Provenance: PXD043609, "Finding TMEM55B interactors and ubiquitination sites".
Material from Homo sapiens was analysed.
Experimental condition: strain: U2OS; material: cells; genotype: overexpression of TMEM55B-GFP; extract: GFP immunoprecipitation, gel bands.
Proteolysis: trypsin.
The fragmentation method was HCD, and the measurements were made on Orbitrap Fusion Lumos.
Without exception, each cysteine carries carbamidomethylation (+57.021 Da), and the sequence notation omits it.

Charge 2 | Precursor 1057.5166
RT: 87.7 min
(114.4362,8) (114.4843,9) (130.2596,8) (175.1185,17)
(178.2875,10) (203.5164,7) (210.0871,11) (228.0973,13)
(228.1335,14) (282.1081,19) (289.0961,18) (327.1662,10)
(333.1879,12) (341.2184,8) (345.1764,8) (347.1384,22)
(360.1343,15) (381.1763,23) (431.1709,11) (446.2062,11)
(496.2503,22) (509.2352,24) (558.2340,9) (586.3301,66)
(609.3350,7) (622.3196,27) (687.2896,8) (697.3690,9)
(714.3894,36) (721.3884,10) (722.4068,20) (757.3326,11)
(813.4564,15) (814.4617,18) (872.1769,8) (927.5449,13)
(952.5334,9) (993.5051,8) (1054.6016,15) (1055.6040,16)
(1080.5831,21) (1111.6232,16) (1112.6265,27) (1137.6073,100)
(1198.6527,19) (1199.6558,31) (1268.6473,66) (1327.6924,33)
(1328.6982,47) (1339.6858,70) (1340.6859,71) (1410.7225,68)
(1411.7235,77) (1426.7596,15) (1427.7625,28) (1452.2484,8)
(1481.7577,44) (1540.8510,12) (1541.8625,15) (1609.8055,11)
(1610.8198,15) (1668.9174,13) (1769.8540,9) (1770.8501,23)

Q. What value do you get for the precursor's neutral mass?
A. Neutral mass = 2 × (m/z − 1.00728) = 2113.019 Da.

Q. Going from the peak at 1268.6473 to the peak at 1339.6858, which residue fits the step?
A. Here the gap is 71.0385, a match for alanine (A) with its residue mass of 71.0371.

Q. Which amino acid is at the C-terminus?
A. R (arginine).

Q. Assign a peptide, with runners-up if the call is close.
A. GTSVCQAAAMGGAMVLLYASR
Posterior probability: 0.99

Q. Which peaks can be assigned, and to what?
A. 175.1185 = y1 | 228.0973 = b3-H2O | 327.1662 = b4-H2O | 333.1879 = y3 | 345.1764 = b4 | 347.1384 = internal-SVC | 360.1343 = internal-CQA | 431.1709 = internal-CQAA | 496.2503 = y4 | 609.3350 = y5 | 757.3326 = b8-H2O | 952.5334 = y8 | 1080.5831 = y10 | 1137.6073 = y11 | 1268.6473 = y12 | 1339.6858 = y13 | 1340.6859 = y13 13C | 1410.7225 = y14 | 1411.7235 = y14 13C | 1481.7577 = y15 | 1609.8055 = y16 | 1610.8198 = y16 13C | 1769.8540 = y17

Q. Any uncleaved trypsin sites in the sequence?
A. None were missed.

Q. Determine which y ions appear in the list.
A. y1, y3, y4, y5, y8, y10, y11, y12, y13, y14, y15, y16 and y17.